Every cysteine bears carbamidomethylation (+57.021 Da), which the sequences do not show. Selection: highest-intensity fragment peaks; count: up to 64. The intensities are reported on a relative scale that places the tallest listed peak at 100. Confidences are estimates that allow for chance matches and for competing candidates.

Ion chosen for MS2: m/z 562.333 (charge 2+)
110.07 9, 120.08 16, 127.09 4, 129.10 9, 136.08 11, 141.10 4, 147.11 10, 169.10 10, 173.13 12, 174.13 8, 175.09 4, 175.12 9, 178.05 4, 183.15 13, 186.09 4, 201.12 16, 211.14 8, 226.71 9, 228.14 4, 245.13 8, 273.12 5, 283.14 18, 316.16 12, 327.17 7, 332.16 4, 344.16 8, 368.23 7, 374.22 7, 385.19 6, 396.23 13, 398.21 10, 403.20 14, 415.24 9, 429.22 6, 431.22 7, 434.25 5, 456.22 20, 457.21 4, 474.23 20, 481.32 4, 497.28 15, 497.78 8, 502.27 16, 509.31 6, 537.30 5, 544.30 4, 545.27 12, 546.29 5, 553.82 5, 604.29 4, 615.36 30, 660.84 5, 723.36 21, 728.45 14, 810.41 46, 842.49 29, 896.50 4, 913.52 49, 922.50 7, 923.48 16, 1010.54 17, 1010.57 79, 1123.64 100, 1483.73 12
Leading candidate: LPQGLIQAGAR 75%
Neutral mass: 1122.651 Da
Annotation: y1 (175.12); a2 (183.15); b2 (211.14); int PQG (283.14); a4 (368.23); y4 (374.22); b4 (396.23); a5 (481.32); y10-NH3(2+) (497.28); y5 (502.27); b5 (509.31); p-NH3(2+) (553.82); y6 (615.36); y7 (728.45); y9-NH3 (896.50); y9 (913.52); y10 (1010.57)

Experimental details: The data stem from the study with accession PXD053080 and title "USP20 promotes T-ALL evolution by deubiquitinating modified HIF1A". The material is from Homo sapiens. Sample conditions: material: cell lysate immunoprecipitate; genotype: USP20-Flag overexpression; treatment: anti-Flag (USP20-Flag) pull-down. The protease here was trypsin. Instrument used: Orbitrap Exploris 480. Multiply charged fragments may be listed at their singly charged m/z, since the data were charge-deconvoluted.